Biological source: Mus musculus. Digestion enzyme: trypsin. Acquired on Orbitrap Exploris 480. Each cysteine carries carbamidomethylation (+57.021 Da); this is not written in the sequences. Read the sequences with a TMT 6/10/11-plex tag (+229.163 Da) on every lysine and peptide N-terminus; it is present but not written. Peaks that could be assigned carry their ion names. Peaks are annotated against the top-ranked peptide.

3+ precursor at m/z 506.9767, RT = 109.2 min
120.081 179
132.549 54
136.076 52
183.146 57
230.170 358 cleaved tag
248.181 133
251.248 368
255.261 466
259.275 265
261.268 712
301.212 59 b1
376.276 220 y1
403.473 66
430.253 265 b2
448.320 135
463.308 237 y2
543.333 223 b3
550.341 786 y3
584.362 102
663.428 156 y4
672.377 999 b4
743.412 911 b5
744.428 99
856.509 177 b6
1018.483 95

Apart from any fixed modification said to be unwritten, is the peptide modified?
No, none to report.

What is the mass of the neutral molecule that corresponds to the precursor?
By the relation M = (m/z − 1.00728) × 3, M is 1517.908 Da.

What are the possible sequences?
AELEALLSSK
Reliability: confident, 99%

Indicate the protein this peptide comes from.
Myosin-14 (Myh14, Q6URW6), residues 1532 to 1541.

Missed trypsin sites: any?
The peptide contains none.

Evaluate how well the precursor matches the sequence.
Against the calculated m/z of 506.9763, the error is +0.8 ppm.